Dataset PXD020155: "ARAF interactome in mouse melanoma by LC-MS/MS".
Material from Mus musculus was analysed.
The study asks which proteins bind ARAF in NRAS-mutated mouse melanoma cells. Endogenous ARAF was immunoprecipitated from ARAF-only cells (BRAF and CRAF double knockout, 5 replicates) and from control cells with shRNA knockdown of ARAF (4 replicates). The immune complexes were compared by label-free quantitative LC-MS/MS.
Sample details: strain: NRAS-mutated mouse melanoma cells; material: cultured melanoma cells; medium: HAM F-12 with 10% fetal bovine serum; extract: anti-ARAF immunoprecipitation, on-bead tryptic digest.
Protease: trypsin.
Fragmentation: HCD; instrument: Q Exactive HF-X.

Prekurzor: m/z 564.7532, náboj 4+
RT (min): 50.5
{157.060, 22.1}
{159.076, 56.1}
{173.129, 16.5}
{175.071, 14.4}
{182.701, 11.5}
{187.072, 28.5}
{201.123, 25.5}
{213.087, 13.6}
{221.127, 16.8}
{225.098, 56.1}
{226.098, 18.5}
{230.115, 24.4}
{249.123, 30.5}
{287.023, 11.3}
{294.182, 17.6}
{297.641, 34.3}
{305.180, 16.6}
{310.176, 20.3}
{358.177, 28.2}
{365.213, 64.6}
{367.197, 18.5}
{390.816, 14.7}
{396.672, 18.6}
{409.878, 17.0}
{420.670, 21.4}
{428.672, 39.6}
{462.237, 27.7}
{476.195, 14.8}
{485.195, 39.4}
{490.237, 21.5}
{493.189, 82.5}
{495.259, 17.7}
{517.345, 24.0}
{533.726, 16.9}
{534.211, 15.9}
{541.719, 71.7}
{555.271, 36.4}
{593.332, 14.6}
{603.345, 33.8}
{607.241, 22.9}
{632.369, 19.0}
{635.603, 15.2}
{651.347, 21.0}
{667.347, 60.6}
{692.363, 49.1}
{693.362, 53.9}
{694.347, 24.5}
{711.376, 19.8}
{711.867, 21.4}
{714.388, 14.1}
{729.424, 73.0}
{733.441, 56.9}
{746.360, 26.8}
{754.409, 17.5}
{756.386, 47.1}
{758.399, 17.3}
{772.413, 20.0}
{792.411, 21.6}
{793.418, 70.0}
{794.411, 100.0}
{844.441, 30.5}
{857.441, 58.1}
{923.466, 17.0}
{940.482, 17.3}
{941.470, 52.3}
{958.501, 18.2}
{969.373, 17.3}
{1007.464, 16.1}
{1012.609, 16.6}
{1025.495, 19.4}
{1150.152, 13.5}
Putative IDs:
#1 RGHNEM[+15.9949]DEPMFTQPLM[+15.9949]YK | 70%
#2 RGHNEMDEPM[+15.9949]FTQPLM[+15.9949]YK | 20%
Protein match: 2-oxoglutarate dehydrogenase-like, mitochondrial (Ogdhl, E9Q7L0)
Location: 517-534
Organism: Mus musculus
Interpreted peaks for the first candidate: 493.19 -> b8++ | 541.72 -> b9++ | 667.35 -> y5 | 428.67 -> b7++ | 297.64 -> b5++ | 603.35 -> y5-CH4SO | 607.24 -> b10++ | 310.18 -> y2